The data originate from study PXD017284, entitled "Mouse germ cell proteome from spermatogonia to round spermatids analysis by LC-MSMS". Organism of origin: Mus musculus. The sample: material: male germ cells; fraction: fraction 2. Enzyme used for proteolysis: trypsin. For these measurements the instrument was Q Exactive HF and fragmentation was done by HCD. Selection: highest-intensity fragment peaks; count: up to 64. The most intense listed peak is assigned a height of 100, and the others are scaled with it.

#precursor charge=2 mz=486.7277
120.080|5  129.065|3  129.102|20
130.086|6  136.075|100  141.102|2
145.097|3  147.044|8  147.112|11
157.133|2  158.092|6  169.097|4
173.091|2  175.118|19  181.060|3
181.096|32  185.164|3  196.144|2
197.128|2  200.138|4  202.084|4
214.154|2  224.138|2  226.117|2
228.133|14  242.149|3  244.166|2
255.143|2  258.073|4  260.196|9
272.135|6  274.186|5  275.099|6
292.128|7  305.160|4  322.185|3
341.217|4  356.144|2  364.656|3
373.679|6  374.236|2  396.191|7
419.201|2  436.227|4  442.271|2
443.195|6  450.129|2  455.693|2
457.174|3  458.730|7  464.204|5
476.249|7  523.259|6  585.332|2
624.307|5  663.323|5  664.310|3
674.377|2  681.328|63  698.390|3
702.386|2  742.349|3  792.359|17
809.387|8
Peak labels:
175.118  y1 +R
322.185  y2 +F
436.227  y3 +N
523.259  y4 +S
624.307  y5 +T
681.328  y6 +G
809.387  y7 +Q
292.128  b2 +YQ
158.092  y1-NH3
305.160  y2-NH3
419.201  y3-NH3
663.323  y6-H2O
792.359  y7-NH3
396.191  y7-H2O 2+
275.099  b2-NH3
120.080  immonium F
136.075  immonium Y
Proposed sequence: YQGTSNFR, near certain, 99%
Modified residues: none
Precursor error: -5.4 ppm
Explained intensity: 54%
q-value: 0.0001
Taxon: Mus musculus